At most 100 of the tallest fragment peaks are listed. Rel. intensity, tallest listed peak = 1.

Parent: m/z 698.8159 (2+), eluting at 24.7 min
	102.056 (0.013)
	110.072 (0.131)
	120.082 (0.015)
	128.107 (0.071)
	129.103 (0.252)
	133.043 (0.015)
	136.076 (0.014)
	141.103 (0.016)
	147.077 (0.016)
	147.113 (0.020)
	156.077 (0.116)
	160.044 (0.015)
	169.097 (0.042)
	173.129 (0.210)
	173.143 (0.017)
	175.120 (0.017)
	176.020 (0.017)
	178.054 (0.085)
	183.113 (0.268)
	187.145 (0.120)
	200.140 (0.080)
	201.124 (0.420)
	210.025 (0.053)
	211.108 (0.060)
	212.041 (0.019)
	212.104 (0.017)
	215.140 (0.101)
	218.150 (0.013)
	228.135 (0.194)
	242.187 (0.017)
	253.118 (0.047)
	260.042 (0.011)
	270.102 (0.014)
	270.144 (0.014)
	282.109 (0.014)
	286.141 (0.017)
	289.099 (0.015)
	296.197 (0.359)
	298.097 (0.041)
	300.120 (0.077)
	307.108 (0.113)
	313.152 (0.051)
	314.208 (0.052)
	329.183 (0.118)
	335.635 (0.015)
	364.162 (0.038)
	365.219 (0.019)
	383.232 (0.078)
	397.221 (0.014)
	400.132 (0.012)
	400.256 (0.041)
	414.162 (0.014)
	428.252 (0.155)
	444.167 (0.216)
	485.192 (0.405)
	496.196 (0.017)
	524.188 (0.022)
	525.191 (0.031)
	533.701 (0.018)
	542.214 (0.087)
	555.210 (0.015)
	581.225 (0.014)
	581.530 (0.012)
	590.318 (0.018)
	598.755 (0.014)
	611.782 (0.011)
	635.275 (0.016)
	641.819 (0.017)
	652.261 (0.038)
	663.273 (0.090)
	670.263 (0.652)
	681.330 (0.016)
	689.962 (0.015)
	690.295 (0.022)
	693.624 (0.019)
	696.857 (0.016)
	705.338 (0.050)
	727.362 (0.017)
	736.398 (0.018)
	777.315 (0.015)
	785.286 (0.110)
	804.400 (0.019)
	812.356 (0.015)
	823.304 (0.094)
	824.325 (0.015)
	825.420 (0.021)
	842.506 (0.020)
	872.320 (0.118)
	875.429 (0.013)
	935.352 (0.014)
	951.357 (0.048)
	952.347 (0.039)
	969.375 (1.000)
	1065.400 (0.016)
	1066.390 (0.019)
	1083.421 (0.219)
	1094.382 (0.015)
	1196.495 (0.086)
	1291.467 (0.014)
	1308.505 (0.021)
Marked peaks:
147.077  y1 +Q
307.108  y2 +C[+57.0215]
444.167  y3 +H
670.263  y5 +PE
785.286  y6 +D
872.320  y7 +S
969.375  y8 +P
485.192  y8^2+
1083.421  y9 +N
542.214  y9^2+
1196.495  y10 +L
598.755  y10^2+
201.124  b2 +VT
314.208  b3 +L
428.252  b4 +N
727.362  b7 +PSD
289.099  y2-H2O
951.357  y8-H2O
952.347  y8-NH3
1065.400  y9-H2O
1066.390  y9-NH3
533.701  y9-NH3^2+
183.113  b2-H2O
296.197  b3-H2O
173.129  a2
400.256  a4
690.295  precursor-NH3^2+
187.145  int(TL-CO)
200.140  int(LN-CO)
212.104  int(NP)
215.140  int(TL)
228.135  int(LN)
270.102  int(HC[+57.0215]-CO)
282.109  int(PSD-H2O)
298.097  int(HC[+57.0215])
300.120  int(PSD)
329.183  int(TLN)
364.162  int(PEH)
414.162  int(NPSD)
663.273  int(PSDPEH)
102.056  E immonium
110.072  H immonium
133.043  C(cam) immonium
Call: VTLNPSDPEHC[+57.0215]Q
Estimated confidence: very high
PTMs: carbamidomethylation on C11
Chemical formula: C57H89N17O22S
Species: Homo sapiens
Order not fixed by the main ion series: V1-T2, P8-E9

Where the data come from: Sample origin: Homo sapiens. Sample conditions: strain: HUVEC; material: endothelial cell lysate immunoprecipitate; treatment: VEGF; time: 30 min; extract: control IP (mouse IgG); method: nanoLC-MS/MS Q Exactive, label-free DDA. The fragmentation method was HCD.